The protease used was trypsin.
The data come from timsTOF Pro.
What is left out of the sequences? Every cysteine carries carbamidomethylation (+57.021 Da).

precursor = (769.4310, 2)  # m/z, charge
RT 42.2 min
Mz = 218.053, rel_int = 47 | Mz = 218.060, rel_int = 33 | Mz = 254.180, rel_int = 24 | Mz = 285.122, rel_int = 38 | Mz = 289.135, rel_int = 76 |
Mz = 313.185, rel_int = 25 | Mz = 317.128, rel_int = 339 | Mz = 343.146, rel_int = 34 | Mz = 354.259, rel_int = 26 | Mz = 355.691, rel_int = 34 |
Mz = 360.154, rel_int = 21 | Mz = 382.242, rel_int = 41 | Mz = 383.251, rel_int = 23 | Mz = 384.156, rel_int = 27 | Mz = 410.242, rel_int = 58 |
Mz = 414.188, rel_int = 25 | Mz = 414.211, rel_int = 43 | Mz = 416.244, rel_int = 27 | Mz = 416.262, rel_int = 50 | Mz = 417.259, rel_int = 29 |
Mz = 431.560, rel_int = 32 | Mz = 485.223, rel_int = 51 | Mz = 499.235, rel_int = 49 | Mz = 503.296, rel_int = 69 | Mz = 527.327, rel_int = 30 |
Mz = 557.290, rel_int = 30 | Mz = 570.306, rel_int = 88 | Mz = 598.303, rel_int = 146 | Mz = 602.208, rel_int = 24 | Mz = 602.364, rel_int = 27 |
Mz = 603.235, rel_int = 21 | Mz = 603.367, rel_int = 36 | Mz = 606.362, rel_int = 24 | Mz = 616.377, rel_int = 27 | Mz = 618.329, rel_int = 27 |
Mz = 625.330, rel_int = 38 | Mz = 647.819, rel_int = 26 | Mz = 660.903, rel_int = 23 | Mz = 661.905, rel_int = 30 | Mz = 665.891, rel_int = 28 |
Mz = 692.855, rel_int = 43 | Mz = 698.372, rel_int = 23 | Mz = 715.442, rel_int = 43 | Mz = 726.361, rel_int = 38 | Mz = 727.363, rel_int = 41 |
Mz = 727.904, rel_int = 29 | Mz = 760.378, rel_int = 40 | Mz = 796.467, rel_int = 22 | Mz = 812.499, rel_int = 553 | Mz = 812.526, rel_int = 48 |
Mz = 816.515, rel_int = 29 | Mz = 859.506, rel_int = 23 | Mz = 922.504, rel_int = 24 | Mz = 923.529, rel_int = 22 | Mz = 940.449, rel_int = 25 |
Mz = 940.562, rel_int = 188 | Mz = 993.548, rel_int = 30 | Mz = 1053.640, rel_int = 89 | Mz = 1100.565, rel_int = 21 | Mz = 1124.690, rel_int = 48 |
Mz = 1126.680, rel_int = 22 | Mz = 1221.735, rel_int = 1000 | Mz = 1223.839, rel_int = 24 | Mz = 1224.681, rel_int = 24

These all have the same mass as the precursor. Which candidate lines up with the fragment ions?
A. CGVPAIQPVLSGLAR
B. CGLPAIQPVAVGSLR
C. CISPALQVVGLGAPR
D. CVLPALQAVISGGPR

It's A: CGVPAIQPVLSGLAR.

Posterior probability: 99%
Fragment annotation: 1221.735 [y12+], 812.499 [y8+], 317.128 [b3+], 940.562 [y9+], 598.303 [b6+], 1053.640 [y10+], 570.306 [a6+], 289.135 [a3+], 503.296 [y5+], 410.242 [PAIQ internal], 485.223 [b5+], 416.262 [y4+], 1124.690 [y11+], 715.442 [y7+], 726.361 [b7+], 218.060 [b2+], 527.327 [y10++], 602.364 [y12-H2O++], 616.377 [y6+], 313.185 [AIQ internal], 414.188 [b4+], 606.362 [PAIQPV internal], 660.903 [y13++], 698.372 [a7+], 923.529 [y9-NH3+]